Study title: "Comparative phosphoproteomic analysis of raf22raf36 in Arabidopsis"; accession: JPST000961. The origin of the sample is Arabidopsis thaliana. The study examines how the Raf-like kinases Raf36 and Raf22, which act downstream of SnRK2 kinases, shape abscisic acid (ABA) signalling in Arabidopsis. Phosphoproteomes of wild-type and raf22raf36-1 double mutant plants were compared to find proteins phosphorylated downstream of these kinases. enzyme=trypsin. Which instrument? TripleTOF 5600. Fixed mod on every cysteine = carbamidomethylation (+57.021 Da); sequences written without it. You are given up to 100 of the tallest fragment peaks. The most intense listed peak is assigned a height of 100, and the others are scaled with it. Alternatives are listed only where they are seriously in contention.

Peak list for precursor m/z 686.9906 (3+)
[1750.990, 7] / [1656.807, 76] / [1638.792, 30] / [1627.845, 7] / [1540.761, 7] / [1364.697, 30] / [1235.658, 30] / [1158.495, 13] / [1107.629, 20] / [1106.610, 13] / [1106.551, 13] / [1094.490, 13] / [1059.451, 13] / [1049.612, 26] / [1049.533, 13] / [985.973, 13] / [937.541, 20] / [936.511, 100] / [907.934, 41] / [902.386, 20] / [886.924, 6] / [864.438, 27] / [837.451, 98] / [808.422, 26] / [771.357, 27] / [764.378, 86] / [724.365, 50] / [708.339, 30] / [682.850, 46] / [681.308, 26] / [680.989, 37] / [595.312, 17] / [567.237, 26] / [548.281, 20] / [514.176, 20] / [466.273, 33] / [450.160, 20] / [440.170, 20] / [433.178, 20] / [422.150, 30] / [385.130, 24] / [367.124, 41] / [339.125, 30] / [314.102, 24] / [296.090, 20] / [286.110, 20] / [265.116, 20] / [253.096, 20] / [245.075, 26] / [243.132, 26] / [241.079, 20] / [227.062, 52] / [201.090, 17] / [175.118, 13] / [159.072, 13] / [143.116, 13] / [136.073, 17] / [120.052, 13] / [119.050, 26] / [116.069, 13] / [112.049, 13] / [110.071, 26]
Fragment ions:
| m/z | ion |
|---|---|
| 936.51 | y7 |
| 837.45 | y6 |
| 764.38 | y12(2+) |
| 1656.81 | y13 |
| 227.06 | b2-H2O |
| 724.37 | y5 |
| 682.85 | y11(2+) |
| 907.93 | y15(2+) |
| 680.99 | precursor-H2O(3+) |
| 466.27 | y3 |
| 422.15 | internal EYE |
| 1235.66 | y10 |
| 1364.70 | y11 |
| 1638.79 | y13-H2O |
| 864.44 | y14(2+) |
| 681.31 | precursor-NH3(3+) |
| 243.13 | internal LE |
| 245.08 | b2 |
| 1049.61 | y8 |
| 385.13 | b4-H2O |
| 314.10 | b3-H2O |
| 514.18 | b5-H2O |
| 136.07 | Imm-Y |
| 595.31 | y4 |
| 1106.61 | y9 |
Likeliest peptide: EDSAEYEEGIVLEEYRK
Confidence in the match: confident, 99%
Alternative assignments: n/a
Modified residues: none; Monoisotopic mass: 2057.9429 Da; Mass error: +3.4 ppm; Bonds covered: 13 of 16; Residues the ladder does not order: E1-D2, Y15-K17